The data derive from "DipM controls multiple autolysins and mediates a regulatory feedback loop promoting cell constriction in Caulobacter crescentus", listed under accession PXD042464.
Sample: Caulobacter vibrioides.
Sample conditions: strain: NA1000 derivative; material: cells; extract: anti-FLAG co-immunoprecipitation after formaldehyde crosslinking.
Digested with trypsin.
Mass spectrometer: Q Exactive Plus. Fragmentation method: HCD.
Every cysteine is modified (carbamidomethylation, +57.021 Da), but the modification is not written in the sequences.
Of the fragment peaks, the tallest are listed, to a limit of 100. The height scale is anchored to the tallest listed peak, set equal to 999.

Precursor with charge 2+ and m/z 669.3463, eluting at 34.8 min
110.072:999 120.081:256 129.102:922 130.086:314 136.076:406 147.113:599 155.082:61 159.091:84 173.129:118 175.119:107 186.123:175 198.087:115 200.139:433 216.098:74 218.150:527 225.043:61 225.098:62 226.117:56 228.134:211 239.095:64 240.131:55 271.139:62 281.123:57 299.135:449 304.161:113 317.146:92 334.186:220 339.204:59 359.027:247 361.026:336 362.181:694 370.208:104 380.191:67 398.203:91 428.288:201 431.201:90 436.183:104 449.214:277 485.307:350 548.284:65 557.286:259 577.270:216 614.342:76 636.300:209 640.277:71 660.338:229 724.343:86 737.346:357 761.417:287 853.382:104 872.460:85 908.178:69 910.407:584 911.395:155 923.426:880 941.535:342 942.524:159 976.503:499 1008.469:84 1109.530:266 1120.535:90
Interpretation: [Gln->pyro-Glu]-QIHSQFEGPLAK [99%]
Modified residues: cyclisation to pyroglutamate on the N-terminus; Elemental formula: C61H92N16O18; Precursor mass error: +0.4 ppm; Backbone bonds with an ion: 9 of 11; Source protein: Zinc dependent phospholipase C/S1-P1 nuclease-family protein (CCNA_01183, A0A0H3C6P5); Residues: 218-229; Organism: Caulobacter vibrioides; Measured neutral mass: 1336.678 Da
Labelled peaks:
110.072 → immonium H
120.081 → immonium F
129.102 → y1-H2O
130.086 → y1-NH3
147.113 → y1
155.082 → internal GP
200.139 → y2-H2O
218.150 → y2
225.098 → internal HS
334.186 → a3
339.204 → internal GPLA
362.181 → b3
428.288 → y4
431.201 → b4-H2O
449.214 → b4
485.307 → y5
548.284 → y10-H2O 2+
557.286 → y10 2+
577.270 → b5
614.342 → y6
660.338 → precursor-H2O 2+
724.343 → b6
761.417 → y7
853.382 → b7
872.460 → y8-NH3
910.407 → b8
976.503 → y9
1120.535 → b10
Likely interfering peptide: GSATVWTCDLTK (2+), giving b3 216.098, b4 317.146, y5 636.300, y6 737.346, y7 923.426